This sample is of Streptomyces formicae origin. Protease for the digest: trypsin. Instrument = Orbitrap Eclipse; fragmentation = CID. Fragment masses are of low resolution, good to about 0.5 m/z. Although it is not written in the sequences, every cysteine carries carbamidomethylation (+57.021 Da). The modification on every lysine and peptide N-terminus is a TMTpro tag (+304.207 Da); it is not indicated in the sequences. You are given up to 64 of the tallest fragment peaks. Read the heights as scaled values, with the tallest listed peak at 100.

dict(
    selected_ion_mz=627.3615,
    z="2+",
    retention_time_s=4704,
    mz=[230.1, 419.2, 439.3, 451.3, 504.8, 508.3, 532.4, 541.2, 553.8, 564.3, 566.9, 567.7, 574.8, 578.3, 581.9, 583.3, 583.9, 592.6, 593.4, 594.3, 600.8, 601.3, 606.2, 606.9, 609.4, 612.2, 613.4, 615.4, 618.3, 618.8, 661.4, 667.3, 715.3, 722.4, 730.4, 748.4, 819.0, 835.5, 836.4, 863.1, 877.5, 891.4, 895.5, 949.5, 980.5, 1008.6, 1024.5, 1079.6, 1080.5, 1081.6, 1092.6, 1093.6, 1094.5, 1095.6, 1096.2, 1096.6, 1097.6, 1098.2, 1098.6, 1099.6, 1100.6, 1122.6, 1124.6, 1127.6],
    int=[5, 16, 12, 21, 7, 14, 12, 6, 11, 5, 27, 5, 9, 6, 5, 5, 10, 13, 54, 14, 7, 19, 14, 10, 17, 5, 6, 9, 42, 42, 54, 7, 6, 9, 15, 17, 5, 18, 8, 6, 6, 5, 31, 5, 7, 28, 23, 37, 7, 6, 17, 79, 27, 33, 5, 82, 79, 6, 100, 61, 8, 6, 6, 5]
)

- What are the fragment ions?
  419.2,b1+
532.4,b2+
593.4,y5+
594.3,y5+ isotope
618.8,precursor-H2O++
661.4,b3+
722.4,y6+
730.4,b4-H2O+
748.4,b4+
835.5,y7+
836.4,y7+ isotope
877.5,b5-H2O+
895.5,b5+
980.5,a6+
1008.6,b6+
1079.6,b7+
1080.5,b7+ isotope

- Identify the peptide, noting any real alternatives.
  NLESFLAR (confident, 99%)